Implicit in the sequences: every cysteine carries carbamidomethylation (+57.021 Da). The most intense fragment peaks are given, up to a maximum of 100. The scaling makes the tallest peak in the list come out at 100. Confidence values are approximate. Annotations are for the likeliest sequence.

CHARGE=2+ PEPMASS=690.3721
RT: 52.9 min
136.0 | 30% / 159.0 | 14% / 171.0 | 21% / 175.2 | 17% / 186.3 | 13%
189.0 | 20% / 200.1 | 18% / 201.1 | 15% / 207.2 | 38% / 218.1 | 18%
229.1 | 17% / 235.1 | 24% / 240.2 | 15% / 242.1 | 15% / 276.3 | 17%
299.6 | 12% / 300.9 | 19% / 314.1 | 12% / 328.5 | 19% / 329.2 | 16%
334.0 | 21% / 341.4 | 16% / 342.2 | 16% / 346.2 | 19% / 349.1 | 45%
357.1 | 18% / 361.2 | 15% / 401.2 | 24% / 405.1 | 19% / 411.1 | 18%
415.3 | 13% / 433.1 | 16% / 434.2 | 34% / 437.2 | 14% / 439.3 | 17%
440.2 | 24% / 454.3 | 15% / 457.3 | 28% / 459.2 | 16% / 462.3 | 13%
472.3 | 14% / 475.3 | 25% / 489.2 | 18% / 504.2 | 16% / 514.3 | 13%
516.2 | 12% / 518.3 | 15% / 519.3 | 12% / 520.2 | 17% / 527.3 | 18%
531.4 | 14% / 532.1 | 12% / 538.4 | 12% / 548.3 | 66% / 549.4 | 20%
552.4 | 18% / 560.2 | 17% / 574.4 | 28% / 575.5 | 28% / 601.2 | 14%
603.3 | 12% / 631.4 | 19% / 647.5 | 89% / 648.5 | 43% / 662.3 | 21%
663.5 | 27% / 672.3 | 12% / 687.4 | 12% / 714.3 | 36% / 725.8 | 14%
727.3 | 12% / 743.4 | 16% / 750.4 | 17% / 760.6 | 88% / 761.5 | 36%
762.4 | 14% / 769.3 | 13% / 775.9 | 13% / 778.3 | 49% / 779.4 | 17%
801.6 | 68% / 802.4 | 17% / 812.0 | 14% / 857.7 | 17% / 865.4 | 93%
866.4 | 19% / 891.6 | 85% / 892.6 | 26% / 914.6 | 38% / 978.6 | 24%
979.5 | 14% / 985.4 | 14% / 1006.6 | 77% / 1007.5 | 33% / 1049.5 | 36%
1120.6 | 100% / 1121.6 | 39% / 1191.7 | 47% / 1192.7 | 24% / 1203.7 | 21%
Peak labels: 175.2 y1 +R, 401.2 y3 +LL, 548.3 y4 +F, 647.5 y5 +V, 760.6 y6 +L, 891.6 y7 +M, 1006.6 y8 +D, 1120.6 y9 +N, 1191.7 y10 +A, 189.0 b2 +ST, 489.2 b5 +AND, 531.4 y4-NH3, 171.0 b2-H2O, 242.1 b3-H2O, 357.1 b4-NH3, 472.3 b5-NH3, 346.2 a4, 549.4 y4 M+1, 648.5 y5 M+1, 761.5 y6 M+1, 892.6 y7 M+1, 1007.5 y8 M+1, 1121.6 y9 M+1, 1192.7 y10 M+1
Candidate peptides:
- STANDMLVFLLR, 0.99
PTMs: none
Calculated monoisotopic mass: 1378.7279 Da
Bonds covered: 9 of 11
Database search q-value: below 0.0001
Residues the ladder does not order: S1-T2

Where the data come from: Derived from Arabidopsis thaliana. Conditions of this sample: treatment: CLE45 peptide; material: roots; dose: 20 nM; time: 3 h treatment; extract: anti-GFP immunoprecipitate, gel lane 15-250 kDa. The enzyme used for digestion was trypsin. Measurements were performed with Orbitrap Fusion as the instrument. The fragment scans are low resolution (about ±0.5 m/z).